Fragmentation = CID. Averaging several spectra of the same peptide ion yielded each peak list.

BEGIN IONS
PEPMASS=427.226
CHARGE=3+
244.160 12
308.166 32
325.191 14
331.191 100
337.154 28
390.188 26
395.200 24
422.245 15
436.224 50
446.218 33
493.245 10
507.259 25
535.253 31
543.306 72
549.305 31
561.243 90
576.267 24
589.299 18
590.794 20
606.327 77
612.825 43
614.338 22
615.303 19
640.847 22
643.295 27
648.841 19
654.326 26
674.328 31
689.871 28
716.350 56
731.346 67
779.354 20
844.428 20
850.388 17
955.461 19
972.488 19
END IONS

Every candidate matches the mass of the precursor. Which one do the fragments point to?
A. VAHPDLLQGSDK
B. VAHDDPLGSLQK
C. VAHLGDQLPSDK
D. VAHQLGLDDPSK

Choice D, VAHQLGLDDPSK. For the b and y ions, the match counts are 3 for A, 3 for B, 4 for C and 12 for D.

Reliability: almost certain, 99%
Fragment ions: 331.191 (y3+), 446.218 (y4+), 561.243 (y5+), 674.328 (y6+), 731.346 (y7+), 844.428 (y8+), 972.488 (y9+), 590.794 (y11++), 308.166 (b3+), 436.224 (b4+), 549.305 (b5+), 606.327 (b6+), 955.461 (y9-NH3+), 589.299 (b6-NH3+), 337.154 (internal-AHQ)